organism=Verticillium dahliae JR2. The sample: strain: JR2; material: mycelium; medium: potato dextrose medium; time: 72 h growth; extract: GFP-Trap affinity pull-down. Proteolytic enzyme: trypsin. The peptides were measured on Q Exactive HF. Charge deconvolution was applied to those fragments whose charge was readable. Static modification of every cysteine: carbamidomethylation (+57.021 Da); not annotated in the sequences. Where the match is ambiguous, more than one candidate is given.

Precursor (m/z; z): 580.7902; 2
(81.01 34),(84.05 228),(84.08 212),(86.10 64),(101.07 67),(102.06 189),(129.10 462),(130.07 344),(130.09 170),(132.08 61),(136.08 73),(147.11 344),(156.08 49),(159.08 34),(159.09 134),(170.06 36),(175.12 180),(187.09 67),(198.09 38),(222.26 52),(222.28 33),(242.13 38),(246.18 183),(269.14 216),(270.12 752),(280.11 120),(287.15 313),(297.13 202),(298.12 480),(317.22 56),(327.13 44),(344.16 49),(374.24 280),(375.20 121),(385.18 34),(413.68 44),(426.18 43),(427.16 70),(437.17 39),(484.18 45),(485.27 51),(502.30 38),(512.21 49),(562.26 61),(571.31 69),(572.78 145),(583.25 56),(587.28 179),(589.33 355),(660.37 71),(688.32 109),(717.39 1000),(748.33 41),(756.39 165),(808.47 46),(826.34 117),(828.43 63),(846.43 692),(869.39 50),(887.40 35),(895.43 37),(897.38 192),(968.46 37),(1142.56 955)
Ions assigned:
147.11  y1 +K
246.18  y2 +V
317.22  y3 +A
374.24  y4 +G
502.30  y5 +Q
589.33  y6 +S
660.37  y7 +A
717.39  y8 +G
846.43  y9 +E
129.10  y1-18
130.09  y1-17
485.27  y5-17
828.43  y9-18
297.13  b2-18
298.12  b2-17
426.18  b3-18
427.16  b3-17
484.18  b4-17
897.38  b9-18
101.07  a1
287.15  a2
159.08  AS internal
344.16  GASQ internal
84.05  imm. E-18
84.08  imm. K-17
102.06  imm. E
159.09  imm. W
Proposed sequence: QWEGASQGAVK (prob. 99%)
Formula: C50H77N15O17 | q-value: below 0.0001 | Order not shown by the fragments: Q1-W2